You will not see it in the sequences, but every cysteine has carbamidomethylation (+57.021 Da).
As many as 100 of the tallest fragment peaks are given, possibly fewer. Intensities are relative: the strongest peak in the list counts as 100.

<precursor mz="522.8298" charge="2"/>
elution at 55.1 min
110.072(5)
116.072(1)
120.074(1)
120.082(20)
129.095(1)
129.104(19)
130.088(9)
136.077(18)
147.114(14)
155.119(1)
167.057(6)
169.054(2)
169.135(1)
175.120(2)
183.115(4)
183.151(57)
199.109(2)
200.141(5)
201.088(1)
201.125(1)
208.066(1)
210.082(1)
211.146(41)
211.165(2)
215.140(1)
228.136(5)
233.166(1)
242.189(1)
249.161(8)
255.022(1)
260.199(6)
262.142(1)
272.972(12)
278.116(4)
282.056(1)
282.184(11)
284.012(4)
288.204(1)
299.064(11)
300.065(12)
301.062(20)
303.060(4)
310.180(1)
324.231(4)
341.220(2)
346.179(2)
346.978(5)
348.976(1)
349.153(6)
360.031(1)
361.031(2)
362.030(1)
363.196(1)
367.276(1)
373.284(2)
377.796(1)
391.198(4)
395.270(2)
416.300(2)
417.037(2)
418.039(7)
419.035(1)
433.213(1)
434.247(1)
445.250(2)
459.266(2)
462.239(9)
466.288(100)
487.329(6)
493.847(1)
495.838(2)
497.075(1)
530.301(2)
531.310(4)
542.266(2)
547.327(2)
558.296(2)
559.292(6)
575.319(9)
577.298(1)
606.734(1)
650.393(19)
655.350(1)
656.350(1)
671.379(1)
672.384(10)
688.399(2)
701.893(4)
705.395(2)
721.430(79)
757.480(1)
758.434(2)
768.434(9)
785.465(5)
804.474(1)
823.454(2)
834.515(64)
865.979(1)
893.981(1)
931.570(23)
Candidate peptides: {"LPLAYNLLK": "99%"}
Mods: none; Elemental formula: C51H85N11O12; Mass error: +6.8 ppm; Residues the ladder does not order: none
Peak annotations:
147.114: y1
260.199: y2
373.284: y3
487.329: y4
650.393: y5
721.430: y6
834.515: y7
931.570: y8
466.288: y8 2+
211.146: b2
324.231: b3
395.270: b4
672.384: b6
785.465: b7
129.104: y1-H2O
130.088: y1-NH3
242.189: y2-H2O
655.350: b6-NH3
768.434: b7-NH3
183.151: a2
367.276: a4
200.141: internal NL-CO
228.136: internal NL
278.116: internal YN
282.184: internal PLA
341.220: internal NLL
349.153: internal AYN
391.198: internal YNL
445.250: internal PLAY
462.239: internal LAYN
559.292: internal PLAYN
136.077: imm. Y

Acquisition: Sample from Homo sapiens. Precursor fragmentation: HCD.